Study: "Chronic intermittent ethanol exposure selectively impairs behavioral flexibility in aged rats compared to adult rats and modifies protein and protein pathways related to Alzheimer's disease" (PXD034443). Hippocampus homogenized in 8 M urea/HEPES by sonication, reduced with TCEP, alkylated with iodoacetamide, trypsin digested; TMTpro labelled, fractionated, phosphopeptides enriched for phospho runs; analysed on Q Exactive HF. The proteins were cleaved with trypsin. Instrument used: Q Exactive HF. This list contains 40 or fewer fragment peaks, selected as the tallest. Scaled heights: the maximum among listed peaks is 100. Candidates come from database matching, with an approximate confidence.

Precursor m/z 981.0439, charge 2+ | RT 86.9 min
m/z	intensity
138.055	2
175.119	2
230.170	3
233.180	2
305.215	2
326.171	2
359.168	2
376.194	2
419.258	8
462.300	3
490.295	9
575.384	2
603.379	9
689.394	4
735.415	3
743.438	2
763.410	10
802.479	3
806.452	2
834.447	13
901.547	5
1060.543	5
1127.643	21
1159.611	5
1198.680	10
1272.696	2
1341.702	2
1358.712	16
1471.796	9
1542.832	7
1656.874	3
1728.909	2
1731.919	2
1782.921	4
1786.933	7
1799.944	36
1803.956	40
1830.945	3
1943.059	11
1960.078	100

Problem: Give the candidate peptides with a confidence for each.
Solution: [TMTpro]-NALC[Carbamidomethyl]APEVISLINSR
Match confidence: almost certain, 99%

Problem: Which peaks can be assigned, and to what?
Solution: 175.119 = y_1, 376.194 = y_3, 689.394 = y_6, 802.479 = y_7, 901.547 = y_8, 1127.643 = y_10, 1198.680 = y_11, 1358.712 = y_12, 1471.796 = y_13, 1542.832 = y_14, 419.258 = b_1, 490.295 = b_2, 603.379 = b_3, 763.410 = b_4, 834.447 = b_5, 1060.543 = b_7, 1159.611 = b_8, 1272.696 = b_9, 359.168 = y_3-NH3, 462.300 = a_2, 575.384 = a_3, 735.415 = a_4, 806.452 = a_5, 326.171 = int PEV, 305.215 = intact tag